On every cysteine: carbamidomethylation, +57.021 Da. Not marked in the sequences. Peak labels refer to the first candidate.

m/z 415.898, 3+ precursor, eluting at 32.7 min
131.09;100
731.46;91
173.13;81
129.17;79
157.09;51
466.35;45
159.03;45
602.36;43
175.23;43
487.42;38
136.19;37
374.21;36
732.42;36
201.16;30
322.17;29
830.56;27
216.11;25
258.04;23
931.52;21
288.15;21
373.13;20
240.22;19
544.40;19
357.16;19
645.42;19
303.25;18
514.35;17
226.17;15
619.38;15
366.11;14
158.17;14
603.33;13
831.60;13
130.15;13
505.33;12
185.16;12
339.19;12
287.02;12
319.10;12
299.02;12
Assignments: 131.09 (a2+), 157.09 (y1-H2O+), 159.03 (b2+), 175.23 (y1+), 216.11 (b3+), 258.04 (b6++), 303.25 (y2+), 366.11 (y6++), 374.21 (y3+), 466.35 (y8++), 487.42 (y4+), 544.40 (y10++), 602.36 (y5+), 603.33 (y5+ 13C), 731.46 (y6+), 732.42 (y6+ 13C), 830.56 (y7+), 831.60 (y7+ 13C), 931.52 (y8+)
Candidate: SAGVTVEDIAKR (firm)
Mods: none
Bonds covered: 10 of 11
Source protein: Glycine dehydrogenase (decarboxylating) (gcvP, A0AAX3WJE4)
Position in protein: 810-821
Organism: Methylorubrum extorquens
Neutral mass: 1244.672 Da
Residues whose order the peaks leave open: S1-A2

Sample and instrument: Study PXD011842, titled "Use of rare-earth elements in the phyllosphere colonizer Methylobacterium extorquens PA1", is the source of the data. Sample origin: Methylorubrum extorquens PA1. Conditions of this sample: strain: PA1; material: bacterial cells; setting: in planta (Arabidopsis thaliana phyllosphere). Proteins were subjected to digestion with trypsin. Note that the data were acquired on Orbitrap Fusion with HCD fragmentation. Low-resolution MS/MS; allow 0.5 m/z on fragment masses.